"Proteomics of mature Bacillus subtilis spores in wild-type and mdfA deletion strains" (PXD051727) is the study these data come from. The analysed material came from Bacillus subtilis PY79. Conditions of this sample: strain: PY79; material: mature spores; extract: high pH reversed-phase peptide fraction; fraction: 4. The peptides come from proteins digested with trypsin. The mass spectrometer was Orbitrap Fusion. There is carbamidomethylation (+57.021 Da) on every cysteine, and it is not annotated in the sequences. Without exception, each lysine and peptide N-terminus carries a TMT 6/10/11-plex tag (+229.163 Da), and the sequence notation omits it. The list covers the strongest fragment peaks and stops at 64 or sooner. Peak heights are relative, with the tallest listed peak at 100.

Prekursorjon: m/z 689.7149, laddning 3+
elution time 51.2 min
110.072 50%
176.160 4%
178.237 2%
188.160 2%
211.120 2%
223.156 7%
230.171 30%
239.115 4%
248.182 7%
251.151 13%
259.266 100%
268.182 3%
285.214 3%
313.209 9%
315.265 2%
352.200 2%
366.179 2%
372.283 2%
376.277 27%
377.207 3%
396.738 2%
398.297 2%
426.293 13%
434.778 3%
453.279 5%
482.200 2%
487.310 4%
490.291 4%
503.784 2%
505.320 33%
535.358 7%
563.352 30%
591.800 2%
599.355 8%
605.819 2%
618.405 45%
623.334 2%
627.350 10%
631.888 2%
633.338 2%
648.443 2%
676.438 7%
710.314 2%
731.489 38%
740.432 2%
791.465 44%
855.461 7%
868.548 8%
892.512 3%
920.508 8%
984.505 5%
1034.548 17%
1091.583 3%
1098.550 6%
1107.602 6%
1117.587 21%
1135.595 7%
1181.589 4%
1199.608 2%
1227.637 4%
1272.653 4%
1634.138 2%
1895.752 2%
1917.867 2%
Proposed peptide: M(ox)LHLDENTHLIEK
Assignment confidence: low
Alternative assignments: M(ox)IHLDENTHLIEK, low
These differ only by I and L, which have the same mass.
Measured neutral mass: 2066.123 Da
Fragment ions (best match): 110.07 [imm(H)], 618.41 [y3], 791.47 [b5-CH4SO], 731.49 [y4], 505.32 [y2], 230.17 [tag ion], 563.35 [b3-CH4SO], 376.28 [y1], 1034.55 [b7-CH4SO], 426.29 [b2-CH4SO], 627.35 [b3], 868.55 [y5], 599.36 [a3], 920.51 [b6-CH4SO], 676.44 [b4-CH4SO], 855.46 [b5], 1135.60 [b8-CH4SO], 1098.55 [b7], 984.51 [b6], 1181.59 [b8-H2O], 487.31 [y2-H2O], 490.29 [b2], 1272.65 [b9-CH4SO], 377.21 [b1], 434.78 [y5^2+], 1199.61 [b8], 366.18 [int HLD], 740.43 [b4], 482.20 [int ENTH], 352.20 [int THL]